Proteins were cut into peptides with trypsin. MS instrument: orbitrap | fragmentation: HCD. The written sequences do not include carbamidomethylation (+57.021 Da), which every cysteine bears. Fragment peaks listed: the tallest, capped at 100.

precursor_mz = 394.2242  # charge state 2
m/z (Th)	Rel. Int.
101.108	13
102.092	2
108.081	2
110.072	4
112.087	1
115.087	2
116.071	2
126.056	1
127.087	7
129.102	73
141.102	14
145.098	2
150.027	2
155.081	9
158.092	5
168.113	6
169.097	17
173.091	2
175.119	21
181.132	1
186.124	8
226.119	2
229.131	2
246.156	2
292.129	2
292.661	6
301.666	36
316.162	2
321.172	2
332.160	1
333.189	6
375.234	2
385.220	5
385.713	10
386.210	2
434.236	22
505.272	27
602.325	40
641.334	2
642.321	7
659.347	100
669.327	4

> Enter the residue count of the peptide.
The peptide is 8 residues long.

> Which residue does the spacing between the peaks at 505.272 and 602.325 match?
Gap of 97.053 observed, consistent with residue mass 97.053 for proline (P).

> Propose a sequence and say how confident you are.
KGPATSAR
Reliability: 0.99

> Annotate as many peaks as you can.
101.108: a1
112.087: immonium R-NH3
127.087: int GP-CO
145.098: int AT-CO
155.081: int GP
158.092: y1-NH3
168.113: b2-H2O
169.097: b2-NH3
173.091: int AT
175.119: y1
186.124: b2
226.119: int GPA
229.131: y2-NH3
246.156: y2
292.661: y6-H2O(2+)
301.666: y6(2+)
316.162: y3-NH3
321.172: y7-H2O(2+)
333.189: y3
385.220: prec-H2O(2+)
385.713: prec-NH3(2+)
434.236: y4
505.272: y5
602.325: y6
641.334: y7-H2O
642.321: y7-NH3
659.347: y7

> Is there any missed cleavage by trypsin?
After K1; 1 in total.